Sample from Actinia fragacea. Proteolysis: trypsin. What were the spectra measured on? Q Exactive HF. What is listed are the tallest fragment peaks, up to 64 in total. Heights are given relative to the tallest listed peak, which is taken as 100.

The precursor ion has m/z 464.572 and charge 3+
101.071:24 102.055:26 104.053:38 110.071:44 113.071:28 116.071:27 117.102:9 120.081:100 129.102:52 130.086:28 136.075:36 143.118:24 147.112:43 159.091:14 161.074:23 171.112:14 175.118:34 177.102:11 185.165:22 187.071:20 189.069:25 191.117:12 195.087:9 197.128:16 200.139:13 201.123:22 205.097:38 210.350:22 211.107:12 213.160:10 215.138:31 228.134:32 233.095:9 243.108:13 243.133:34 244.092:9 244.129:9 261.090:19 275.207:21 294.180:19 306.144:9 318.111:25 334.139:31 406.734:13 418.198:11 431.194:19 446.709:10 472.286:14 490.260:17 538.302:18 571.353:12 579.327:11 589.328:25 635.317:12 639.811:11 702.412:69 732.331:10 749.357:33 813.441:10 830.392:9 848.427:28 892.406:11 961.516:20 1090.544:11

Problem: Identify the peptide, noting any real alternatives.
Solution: LGMELVNNMDKK
Probability correct: 0.99

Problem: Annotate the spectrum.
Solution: 102.055: immonium E, 104.053: immonium M, 129.102: y(1)-H2O, 130.086: y(1)-NH3, 143.118: a(2), 147.112: y(1), 171.112: b(2), 275.207: y(2), 318.111: internal GME, 431.194: b(4), 635.317: y(5), 639.811: y(11)²⁺, 732.331: y(6)-NH3, 749.357: y(6), 848.427: y(7), 961.516: y(8), 1090.544: y(9)

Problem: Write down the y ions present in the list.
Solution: y1, y2, y5, y6, y7, y8, y9 and y11.

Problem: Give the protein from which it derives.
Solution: Endothelin-converting enzyme 2-like (LOC116303693, A0A6P8IQE4, Actinia tenebrosa), residues 78 to 89.